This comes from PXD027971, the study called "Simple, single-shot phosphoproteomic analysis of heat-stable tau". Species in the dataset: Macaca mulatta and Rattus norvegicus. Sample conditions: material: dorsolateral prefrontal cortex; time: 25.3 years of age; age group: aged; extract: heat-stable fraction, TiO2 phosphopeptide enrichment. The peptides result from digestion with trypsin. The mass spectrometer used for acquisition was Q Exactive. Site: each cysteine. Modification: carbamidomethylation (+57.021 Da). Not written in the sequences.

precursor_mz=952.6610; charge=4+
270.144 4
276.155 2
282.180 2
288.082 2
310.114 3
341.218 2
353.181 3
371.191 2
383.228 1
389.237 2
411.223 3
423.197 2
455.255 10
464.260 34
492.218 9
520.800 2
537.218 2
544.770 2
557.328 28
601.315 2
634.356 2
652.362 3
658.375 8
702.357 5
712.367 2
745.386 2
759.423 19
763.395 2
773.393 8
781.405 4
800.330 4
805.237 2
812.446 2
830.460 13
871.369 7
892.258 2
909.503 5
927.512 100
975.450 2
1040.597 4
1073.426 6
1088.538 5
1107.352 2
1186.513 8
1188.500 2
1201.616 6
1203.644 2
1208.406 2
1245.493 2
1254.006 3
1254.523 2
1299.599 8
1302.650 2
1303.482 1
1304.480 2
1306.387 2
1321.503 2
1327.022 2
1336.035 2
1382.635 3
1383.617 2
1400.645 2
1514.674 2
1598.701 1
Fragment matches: 276.16 [y2 +EK], 389.24 [y3 +L], 557.33 [y5 +PA], 658.38 [y6 +T], 759.42 [y7 +T], 830.46 [y8 +A], 927.51 [y9 +P], 464.26 [y9++], 1040.60 [y10 +L], 520.80 [y10++], 310.11 [b3 +GHD], 423.20 [b4 +L], 800.33 [b7 +S(+79.97)PL], 871.37 [b8 +A], 1073.43 [b10 +SD], 537.22 [b10++], 1186.51 [b11 +I], 1299.60 [b12 +L], 1400.65 [b13 +T], 1514.67 [b14 +N], 812.45 [y8-H2O], 909.50 [y9-H2O], 455.26 [y9-H2O++], 492.22 [b5-H3PO4], 702.36 [b7-H3PO4], 773.39 [b8-H3PO4], 975.45 [b10-H3PO4], 1088.54 [b11-H3PO4], 544.77 [b11-H3PO4++], 1201.62 [b12-H3PO4], 601.32 [b12-H3PO4++], 1382.64 [b13-H2O], 1598.70 [b15-NH3], 1254.01 [b24-H3PO4++], 270.14 [int(PAT)], 282.18 [int(PLA)], 288.08 [int(GDD)], 371.19 [int(PATT)], 383.23 [int(LPAT)], 411.22 [int(PALE)]
Proposed sequence: GHDLS(+79.97)PLASDILTNTS(+79.97)GSM(+15.99)DEGDDYLPATTPALEK
Confidence: very low
Close rivals: GHDLS(+79.97)PLASDILTNTSGS(+79.97)M(+15.99)DEGDDYLPATTPALEK [very low]; GHDLS(+79.97)PLASDILTNT(+79.97)SGSM(+15.99)DEGDDYLPATTPALEK [very low]; GHDLS(+79.97)PLASDILTNTSGSM(+15.99)DEGDDY(+79.97)LPATTPALEK [very low]
Too few site-determining ions to place the modification firmly.